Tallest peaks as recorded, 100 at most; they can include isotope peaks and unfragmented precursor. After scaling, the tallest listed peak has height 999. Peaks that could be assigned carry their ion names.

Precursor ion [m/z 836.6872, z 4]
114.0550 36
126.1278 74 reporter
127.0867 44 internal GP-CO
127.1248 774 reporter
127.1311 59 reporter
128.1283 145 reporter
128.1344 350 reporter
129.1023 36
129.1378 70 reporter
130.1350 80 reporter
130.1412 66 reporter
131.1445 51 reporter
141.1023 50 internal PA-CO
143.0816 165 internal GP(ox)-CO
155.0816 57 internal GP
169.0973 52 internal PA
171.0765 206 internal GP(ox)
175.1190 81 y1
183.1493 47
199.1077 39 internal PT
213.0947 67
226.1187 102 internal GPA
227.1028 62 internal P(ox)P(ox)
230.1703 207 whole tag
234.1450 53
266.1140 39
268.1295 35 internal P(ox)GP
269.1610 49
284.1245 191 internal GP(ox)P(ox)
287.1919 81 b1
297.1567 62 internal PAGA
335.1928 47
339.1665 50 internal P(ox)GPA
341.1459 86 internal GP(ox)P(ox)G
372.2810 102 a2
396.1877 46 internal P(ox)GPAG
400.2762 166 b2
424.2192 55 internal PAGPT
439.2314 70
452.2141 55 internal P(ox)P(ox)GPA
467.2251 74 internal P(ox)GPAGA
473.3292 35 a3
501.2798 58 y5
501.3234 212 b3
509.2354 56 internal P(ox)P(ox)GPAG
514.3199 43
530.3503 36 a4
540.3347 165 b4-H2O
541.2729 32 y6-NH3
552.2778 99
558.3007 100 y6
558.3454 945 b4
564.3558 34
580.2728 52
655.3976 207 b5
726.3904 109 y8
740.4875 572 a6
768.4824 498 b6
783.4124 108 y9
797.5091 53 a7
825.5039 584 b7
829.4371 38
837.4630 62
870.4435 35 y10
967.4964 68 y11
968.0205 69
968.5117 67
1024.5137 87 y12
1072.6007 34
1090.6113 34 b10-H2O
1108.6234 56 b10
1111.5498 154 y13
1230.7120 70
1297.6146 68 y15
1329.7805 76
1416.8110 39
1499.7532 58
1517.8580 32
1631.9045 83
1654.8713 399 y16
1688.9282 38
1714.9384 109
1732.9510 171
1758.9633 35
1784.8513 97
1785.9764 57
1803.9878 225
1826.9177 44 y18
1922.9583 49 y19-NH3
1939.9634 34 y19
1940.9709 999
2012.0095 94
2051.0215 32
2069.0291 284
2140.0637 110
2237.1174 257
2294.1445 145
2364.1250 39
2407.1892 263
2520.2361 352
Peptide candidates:
1) (tmt)-GLTGPIGP(ox)P(ox)GPAGAP(ox)GDK(tmt)GESGPSGPAGPTGAR (prob. 75%)
Observed mass: 3342.720 Da

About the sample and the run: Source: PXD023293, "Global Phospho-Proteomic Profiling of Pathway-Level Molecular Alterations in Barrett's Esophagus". The material is from Homo sapiens. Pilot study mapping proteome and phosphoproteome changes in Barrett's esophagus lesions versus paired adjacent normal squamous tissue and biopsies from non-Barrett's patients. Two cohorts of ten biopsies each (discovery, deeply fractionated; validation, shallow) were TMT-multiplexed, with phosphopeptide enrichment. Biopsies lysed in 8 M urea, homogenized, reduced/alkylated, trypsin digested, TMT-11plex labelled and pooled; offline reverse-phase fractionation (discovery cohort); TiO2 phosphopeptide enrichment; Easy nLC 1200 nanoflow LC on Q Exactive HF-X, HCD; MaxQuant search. Experimental condition: material: esophageal biopsy; multiplexed: Barrett's esophagus, paired adjacent normal and non-Barrett's control biopsies. Proteins were proteolysed with trypsin. Run on Q Exactive HF-X. Fragments with a clear isotope pattern were recalculated as singly charged ions.